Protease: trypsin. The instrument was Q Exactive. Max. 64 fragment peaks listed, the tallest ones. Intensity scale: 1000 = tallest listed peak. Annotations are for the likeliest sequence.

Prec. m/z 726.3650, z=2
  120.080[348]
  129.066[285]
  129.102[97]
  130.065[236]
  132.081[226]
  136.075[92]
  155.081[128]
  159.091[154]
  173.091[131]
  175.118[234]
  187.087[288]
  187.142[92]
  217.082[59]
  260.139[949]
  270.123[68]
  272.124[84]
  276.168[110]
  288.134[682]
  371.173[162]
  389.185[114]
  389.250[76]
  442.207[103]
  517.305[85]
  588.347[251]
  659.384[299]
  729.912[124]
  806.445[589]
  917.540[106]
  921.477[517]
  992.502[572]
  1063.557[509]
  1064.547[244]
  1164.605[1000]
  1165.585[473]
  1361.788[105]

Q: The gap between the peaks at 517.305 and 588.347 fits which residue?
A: The spacing comes out at 71.042. That corresponds to alanine (A), residue mass 71.037.

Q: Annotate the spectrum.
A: 175.118 (y1), 276.168 (y2), 389.250 (y3), 517.305 (y4), 588.347 (y5), 659.384 (y6), 806.445 (y7), 921.477 (y8), 992.502 (y9), 1063.557 (y10), 1164.605 (y11), 288.134 (b2), 389.185 (b3), 270.123 (b2-H2O), 371.173 (b3-H2O), 442.207 (b4-H2O), 260.139 (a2), 155.081 (internal TA-H2O), 173.091 (internal TA), 120.080 (immonium F), 159.091 (immonium W)

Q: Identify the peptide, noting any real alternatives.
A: TWTAADFAAQITR, 99%

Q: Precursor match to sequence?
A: Calculated m/z 726.3675 implies an error of -3.5 ppm.

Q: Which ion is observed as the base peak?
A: m/z 1164.605 is y11: the last 11 residues (TAADFAAQITR), charge 1+.

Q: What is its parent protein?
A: RT1 class I histocompatibility antigen, AA alpha chain (P16391), residues 156 to 168; the same sequence is also encoded elsewhere (other genes: 21).